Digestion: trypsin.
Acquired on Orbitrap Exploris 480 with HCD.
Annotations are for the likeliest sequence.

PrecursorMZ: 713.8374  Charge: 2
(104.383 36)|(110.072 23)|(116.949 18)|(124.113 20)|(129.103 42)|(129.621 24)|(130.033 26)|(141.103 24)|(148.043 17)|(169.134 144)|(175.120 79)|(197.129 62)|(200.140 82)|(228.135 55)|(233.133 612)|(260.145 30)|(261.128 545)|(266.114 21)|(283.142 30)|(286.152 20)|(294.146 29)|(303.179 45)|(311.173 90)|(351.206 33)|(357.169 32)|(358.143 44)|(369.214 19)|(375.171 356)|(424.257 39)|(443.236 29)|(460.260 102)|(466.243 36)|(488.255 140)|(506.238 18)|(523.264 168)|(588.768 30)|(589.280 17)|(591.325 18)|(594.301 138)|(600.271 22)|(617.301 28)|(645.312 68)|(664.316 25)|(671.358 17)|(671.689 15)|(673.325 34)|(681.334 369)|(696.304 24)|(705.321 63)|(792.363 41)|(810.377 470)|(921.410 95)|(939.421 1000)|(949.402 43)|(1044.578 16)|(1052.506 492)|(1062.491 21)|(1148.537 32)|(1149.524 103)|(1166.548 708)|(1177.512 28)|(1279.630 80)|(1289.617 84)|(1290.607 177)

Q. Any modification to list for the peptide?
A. Yes. The peptide carries the following: oxidation on M1.

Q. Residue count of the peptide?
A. Number of residues: 12.

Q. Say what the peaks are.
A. 175.12 -> y1; 197.13 -> b2-CH4SO; 200.14 -> int LN-CO; 228.14 -> int LN; 233.13 -> a2; 261.13 -> b2; 286.15 -> y2-NH3; 303.18 -> y2; 311.17 -> b3-CH4SO; 358.14 -> b3-NH3; 375.17 -> b3; 424.26 -> b4-CH4SO; 460.26 -> a4; 466.24 -> y3; 488.26 -> b4; 506.24 -> y4-NH3; 523.26 -> y4; 594.30 -> y5; 600.27 -> b5-NH3; 617.30 -> b5; 681.33 -> y6; 705.32 -> parent-NH3++; 792.36 -> y7-H2O; 810.38 -> y7; 921.41 -> y8-H2O; 939.42 -> y8; 1052.51 -> y9; 1148.54 -> y10-H2O; 1149.52 -> y10-NH3; 1166.55 -> y10; 1279.63 -> y11

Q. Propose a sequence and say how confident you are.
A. M(ox)LNIEESAGYQR
Probability: 99%

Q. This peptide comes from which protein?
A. DUF4351 domain-containing protein (SAMN02745219_02160, A0A1M6I080, Desulfofundulus thermosubterraneus), residues 218 to 229 (not unique: other genes encoding it, 1).

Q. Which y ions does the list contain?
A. y1, y2, y3, y4, y5, y6, y7, y8, y9, y10 and y11.

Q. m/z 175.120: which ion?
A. For m/z 175.120, the assignment is y1: the last residue (R), charge 1+.

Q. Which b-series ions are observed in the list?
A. b2, b3, b4 and b5.